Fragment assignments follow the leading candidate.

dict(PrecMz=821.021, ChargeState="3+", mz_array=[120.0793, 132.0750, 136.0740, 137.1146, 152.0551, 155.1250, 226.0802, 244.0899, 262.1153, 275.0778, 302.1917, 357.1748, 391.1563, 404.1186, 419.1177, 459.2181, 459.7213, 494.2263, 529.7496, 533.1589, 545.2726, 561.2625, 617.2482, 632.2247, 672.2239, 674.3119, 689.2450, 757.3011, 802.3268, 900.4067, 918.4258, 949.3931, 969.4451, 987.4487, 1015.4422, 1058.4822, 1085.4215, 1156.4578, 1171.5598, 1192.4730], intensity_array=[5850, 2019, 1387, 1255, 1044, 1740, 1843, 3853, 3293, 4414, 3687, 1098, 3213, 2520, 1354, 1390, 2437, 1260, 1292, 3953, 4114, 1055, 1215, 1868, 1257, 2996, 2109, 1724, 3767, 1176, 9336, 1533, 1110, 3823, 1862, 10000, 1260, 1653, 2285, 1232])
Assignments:
| m/z | ion |
|---|---|
| 155.1250 | y1 |
| 302.1917 | y2 |
| 545.2726 | y4 |
| 674.3119 | y5 |
| 918.4258 | y7 |
| 459.7213 | y7++ |
| 1085.4215 | y8 |
| 1156.4578 | y9 |
| 275.0778 | b2 |
| 404.1186 | b3 |
| 533.1589 | b4 |
| 632.2247 | b5 |
| 689.2450 | b6 |
| 802.3268 | b7 |
| 949.3931 | b8 |
| 1192.4730 | b10 |
| 137.1146 | y1-H2O |
| 900.4067 | y7-H2O |
| 987.4487 | y8-H3PO4 |
| 494.2263 | y8-H3PO4++ |
| 1058.4822 | y9-H3PO4 |
| 529.7496 | y9-H3PO4++ |
| 1171.5598 | y10-H3PO4 |
| 672.2239 | b6-NH3 |
| 226.0802 | internal NE-H2O |
| 244.0899 | internal NE |
| 262.1153 | internal FN |
| 357.1748 | internal NEL |
| 391.1563 | internal FNE |
| 419.1177 | internal C[Carbamidomethyl]EE |
| 617.2482 | internal PFENE |
| 120.0793 | F immonium |
Possible identities:
* NC[Carbamidomethyl]EEVGLFNELAS[Phospho]PFENEFK[Label:13C(6)15N(2)] - very strong, 99%
Chemical formula: C99[13C]6H154N23[15N]2O39PS; Matched intensity: 89%; Backbone bonds with an ion: 15 of 19; From protein: Cyclic AMP-dependent transcription factor ATF-2 (ATF2, P15336); Residues: 78-97; Order not fixed by the main ion series: N1-C2, N9-E10, P14-F15, N17-E18

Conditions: Taxonomy: Homo sapiens. Note that the instrument was Orbitrap Fusion.